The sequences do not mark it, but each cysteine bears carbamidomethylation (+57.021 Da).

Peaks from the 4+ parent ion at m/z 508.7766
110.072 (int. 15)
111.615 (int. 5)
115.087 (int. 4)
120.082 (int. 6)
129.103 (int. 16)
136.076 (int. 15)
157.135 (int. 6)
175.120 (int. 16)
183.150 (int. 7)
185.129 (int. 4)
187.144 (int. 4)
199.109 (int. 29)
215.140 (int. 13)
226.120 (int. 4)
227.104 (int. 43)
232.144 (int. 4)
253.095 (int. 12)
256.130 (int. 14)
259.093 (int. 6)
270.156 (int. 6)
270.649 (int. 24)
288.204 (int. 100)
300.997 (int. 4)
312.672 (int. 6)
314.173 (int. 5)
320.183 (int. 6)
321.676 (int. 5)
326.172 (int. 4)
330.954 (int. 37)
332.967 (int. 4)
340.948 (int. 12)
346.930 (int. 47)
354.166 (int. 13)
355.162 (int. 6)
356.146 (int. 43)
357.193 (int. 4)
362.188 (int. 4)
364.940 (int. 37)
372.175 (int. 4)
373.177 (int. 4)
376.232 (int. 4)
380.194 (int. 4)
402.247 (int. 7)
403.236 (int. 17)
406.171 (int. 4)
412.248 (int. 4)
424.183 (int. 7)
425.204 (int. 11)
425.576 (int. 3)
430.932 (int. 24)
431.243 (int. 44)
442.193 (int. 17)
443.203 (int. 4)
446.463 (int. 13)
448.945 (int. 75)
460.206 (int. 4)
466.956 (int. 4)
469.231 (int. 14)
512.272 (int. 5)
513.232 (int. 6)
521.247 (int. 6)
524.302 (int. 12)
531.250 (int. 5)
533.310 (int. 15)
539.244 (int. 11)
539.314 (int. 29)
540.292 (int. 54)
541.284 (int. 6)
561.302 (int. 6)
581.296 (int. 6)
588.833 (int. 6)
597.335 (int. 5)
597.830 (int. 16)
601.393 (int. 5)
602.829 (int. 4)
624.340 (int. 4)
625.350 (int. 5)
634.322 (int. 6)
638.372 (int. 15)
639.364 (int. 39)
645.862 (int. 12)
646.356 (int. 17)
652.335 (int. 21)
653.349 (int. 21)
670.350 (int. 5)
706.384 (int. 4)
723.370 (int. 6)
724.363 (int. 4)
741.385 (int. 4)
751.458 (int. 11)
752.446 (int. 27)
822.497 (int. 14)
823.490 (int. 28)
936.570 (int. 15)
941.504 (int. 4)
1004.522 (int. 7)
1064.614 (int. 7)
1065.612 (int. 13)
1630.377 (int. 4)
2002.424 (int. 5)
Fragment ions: 175.120 y1 +R | 288.204 y2 +L | 403.236 y3 +N[+0.9840] | 540.292 y4 +H | 270.649 y4++ | 639.364 y5 +V | 320.183 y5++ | 752.446 y6 +L | 823.490 y7 +A | 412.248 y7++ | 936.570 y8 +L | 1065.612 y9 +E | 533.310 y9++ | 597.830 y10++ +E | 646.356 y11++ +P | 431.243 y11+++ | 373.177 b3 +EDK | 460.206 b4 +S | 670.350 b6 +PI | 741.385 b7 +A | 524.302 y9-H2O++ | 588.833 y10-H2O++ | 355.162 b3-H2O | 356.146 b3-NH3 | 442.193 b4-H2O | 539.244 b5-H2O | 652.335 b6-H2O | 723.370 b7-H2O | 724.363 b7-NH3 | 362.188 b7-H2O++ | 157.135 internal IA-CO | 185.129 internal IA | 199.109 internal PE-CO | 227.104 internal PE | 253.095 internal HN[+0.9840] | 259.093 internal EE | 314.173 internal ELA | 469.231 internal PEEL | 110.072 imm(H)
What it could be:
1. EDKSPIAPEELALVHN[+0.9840]LR | 0.99
Precursor error: +6.7 ppm
Matched intensity: 53%
Measured neutral mass: 2031.077 Da

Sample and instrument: The sample derives from Homo sapiens. Proteins were digested with trypsin. The spectra were recorded with HCD fragmentation.